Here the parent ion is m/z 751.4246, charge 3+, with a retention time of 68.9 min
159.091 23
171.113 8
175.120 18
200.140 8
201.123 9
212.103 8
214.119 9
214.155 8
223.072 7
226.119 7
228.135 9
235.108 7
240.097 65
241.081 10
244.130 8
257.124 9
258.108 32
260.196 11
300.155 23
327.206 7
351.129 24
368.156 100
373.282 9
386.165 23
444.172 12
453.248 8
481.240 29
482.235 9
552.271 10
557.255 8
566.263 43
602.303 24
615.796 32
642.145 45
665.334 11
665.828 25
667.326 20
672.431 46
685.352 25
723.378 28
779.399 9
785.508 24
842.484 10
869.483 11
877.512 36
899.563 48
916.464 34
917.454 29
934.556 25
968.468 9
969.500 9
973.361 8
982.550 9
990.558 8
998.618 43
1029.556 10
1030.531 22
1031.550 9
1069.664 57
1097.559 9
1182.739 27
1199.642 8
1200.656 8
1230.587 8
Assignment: EQQIADAADKLAVNIGLEILK - secure
Elemental formula: C99H170N26O33; Calculated mass: 2251.2424 Da; Intensity explained: 50%; Bond coverage: 11 of 20; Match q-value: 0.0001; Precursor neutral mass: 2251.252 Da
Fragment ions: 171.113: internal AV, 200.140: internal NI-CO, 214.119: internal VN, 228.135: internal NI, 240.097: b2-H2O+, 241.081: b2-NH3+, 244.130: internal DK, 257.124: internal QQ, 258.108: b2+, 260.196: y2+, 300.155: internal IAD, 368.156: b3-H2O+, 373.282: y3+, 386.165: b3+, 481.240: b4-H2O+, 552.271: b5-H2O+, 672.431: y6+, 785.508: y7+, 877.512: y17++, 899.563: y8+, 998.618: y9+, 1069.664: y10+, 1182.739: y11+

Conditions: Proteins were proteolysed with trypsin. For these measurements the instrument was Q Exactive HF and fragmentation was done by HCD.